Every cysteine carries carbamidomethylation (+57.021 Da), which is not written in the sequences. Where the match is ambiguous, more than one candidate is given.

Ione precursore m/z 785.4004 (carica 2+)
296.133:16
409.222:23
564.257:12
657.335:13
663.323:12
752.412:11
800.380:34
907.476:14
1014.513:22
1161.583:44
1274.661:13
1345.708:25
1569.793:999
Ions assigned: 564.257 is y4, 663.323 is y5 +V, 800.380 is y6 +H, 1014.513 is y8 +TI, 1161.583 is y9 +F, 1274.661 is y10 +I, 1345.708 is y11 +A, 296.133 is b3 +SHA, 409.222 is b4 +I, 657.335 is b6 +FT, 907.476 is b8 +IH, 752.412 is b7-18, 1569.793 is precursor
Best match: SHAIFTIHVCQTR - almost certain
Modified residues: only the fixed ones; Calculated monoisotopic mass: 1568.7882 Da; Precursor error: -1.2 ppm; Matched intensity: 100%; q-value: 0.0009; Order not shown by the fragments: S1-H2, C10-R13

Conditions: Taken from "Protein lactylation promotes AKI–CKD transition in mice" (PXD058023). The sample was sourced from Mus musculus. The sample: material: kidney. Proteins were digested with trypsin. Measurements were performed with timsTOF Pro as the instrument. Fragment peaks have been charge-reduced to 1+ wherever their charge could be determined.